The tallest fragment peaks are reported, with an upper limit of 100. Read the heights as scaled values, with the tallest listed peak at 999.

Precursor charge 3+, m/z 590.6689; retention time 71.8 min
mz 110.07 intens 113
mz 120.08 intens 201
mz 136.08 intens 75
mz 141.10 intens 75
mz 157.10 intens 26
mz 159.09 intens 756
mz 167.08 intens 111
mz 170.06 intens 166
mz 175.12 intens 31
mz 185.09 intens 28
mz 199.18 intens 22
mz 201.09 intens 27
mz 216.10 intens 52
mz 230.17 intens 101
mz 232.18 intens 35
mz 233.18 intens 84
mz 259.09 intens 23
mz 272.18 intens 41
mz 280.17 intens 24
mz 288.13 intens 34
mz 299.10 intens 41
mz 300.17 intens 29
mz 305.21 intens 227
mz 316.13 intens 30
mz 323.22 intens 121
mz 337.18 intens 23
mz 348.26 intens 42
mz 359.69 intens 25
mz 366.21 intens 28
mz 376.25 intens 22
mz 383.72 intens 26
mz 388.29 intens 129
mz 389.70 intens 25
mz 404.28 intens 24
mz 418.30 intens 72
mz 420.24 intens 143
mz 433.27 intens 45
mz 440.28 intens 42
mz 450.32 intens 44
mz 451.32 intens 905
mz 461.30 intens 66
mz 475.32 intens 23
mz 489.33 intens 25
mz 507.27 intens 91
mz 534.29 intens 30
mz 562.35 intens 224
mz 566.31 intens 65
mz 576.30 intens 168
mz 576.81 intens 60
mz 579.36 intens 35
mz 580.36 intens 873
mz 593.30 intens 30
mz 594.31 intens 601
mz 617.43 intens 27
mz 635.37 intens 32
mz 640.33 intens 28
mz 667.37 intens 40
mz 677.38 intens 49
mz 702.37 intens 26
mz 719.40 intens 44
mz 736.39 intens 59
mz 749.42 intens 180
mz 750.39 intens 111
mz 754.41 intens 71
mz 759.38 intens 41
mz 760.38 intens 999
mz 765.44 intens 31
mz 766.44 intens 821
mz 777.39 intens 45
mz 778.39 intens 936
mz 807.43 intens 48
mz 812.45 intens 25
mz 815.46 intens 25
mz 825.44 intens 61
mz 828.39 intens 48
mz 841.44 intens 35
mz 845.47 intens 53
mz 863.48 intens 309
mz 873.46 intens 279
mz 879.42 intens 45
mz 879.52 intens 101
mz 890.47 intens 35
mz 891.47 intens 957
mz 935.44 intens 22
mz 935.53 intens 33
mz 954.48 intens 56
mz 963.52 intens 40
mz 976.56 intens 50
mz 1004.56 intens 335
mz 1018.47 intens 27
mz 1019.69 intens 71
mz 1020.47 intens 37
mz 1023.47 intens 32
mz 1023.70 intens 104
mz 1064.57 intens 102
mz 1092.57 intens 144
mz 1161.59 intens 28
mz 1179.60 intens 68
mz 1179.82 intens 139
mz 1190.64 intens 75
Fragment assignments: y1 +K[+304.2071] (451.32), y2 +E (580.36), y3 +W (766.44), y3 2+ (383.72), y4 +I (879.52), b1 +[+304.2071]-D (420.24), b2 +S (507.27), b3 +S (594.31), b5 +PS (778.39), b6 +L (891.47), b7 +I (1004.56), b8 +W (1190.64), y2-H2O (562.35), y3-NH3 (749.42), y9-NH3 2+ (667.37), b3-H2O (576.30), b5-H2O (760.38), b6-H2O (873.46), a3 (566.31), a5 (750.39), a6 (863.48), a7 (976.56), internal SP-CO (157.10), internal SP-H2O (167.08), internal SP (185.09), internal IW-CO (272.18), internal WE-CO (288.13), internal IW (300.17), internal WE (316.13), imm W (159.09), cleaved tag (305.21)
Candidates:
  [+304.2071]-DSSPSLIWEK[+304.2071]	0.99
Chemical formula: C68[13C]14H130N14[15N]4O24; Mass error: -0.4 ppm; Explained intensity: 72%; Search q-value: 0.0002; From protein: Formin 2 (Fmn2, A0A8I6AUE2); Species: Rattus norvegicus; Neutral mass: 1768.985 Da

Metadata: The sample comes from Rattus norvegicus. Sample conditions: material: hippocampus; time: aged (70 weeks old at start); tmt mix: ethanol gavage and water gavage rats; fraction: 4. Digestion: trypsin. Instrument used: Q Exactive HF.